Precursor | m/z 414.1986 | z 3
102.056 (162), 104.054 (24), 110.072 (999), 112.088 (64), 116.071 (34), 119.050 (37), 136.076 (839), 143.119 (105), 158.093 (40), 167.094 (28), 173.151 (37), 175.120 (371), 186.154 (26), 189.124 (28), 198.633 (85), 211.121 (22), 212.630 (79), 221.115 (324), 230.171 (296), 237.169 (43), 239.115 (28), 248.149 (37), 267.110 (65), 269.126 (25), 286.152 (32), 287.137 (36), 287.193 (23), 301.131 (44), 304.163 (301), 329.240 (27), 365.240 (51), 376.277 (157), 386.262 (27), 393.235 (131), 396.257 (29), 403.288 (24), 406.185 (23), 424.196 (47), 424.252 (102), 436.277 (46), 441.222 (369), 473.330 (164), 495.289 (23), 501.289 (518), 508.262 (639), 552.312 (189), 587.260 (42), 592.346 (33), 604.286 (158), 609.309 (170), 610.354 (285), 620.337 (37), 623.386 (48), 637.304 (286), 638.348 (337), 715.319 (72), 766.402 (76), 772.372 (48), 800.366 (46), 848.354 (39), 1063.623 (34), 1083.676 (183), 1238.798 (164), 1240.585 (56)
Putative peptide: (+229.16)-YDEYHER [firm, 99%]
Modified residues: a TMT 6/10/11-plex tag on the N-terminus
Formula: C52[13C]4H78N13[15N]O18
Theoretical neutral mass: 1239.5723 Da
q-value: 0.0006
Protein: Glutathione peroxidase (H16_A3102, Q0K744)
Residues: 49-55
Neutral mass: 1239.574 Da
Specificity: one end was not made by the enzyme
Annotation: 110.072 is imm(H), 136.076 is imm(Y), 508.262 is b(2), 175.120 is y(1), 441.222 is y(3), 221.115 is y(3) 2+, 304.163 is y(2), 230.171 is intact tag, 637.304 is b(3), 609.309 is a(3), 102.056 is imm(E), 604.286 is y(4), 393.235 is b(1), 715.319 is y(5)-H2O, 267.110 is int(HE), 112.088 is imm(R-NH3), 1240.585 is precursor, 365.240 is a(1), 772.372 is a(4), 424.196 is y(3)-NH3, 800.366 is b(4), 301.131 is int(YH), 587.260 is y(4)-NH3, 158.093 is y(1)-NH3, 848.354 is y(6), 287.137 is y(2)-NH3, 286.152 is y(2)-H2O, 239.115 is int(HE-CO)

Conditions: organism=Cupriavidus necator H16. The sample: strain: H16; material: cells. Digestion was done with trypsin. Analysis was carried out on Q Exactive. Note that fragments of known charge are reported as if singly charged.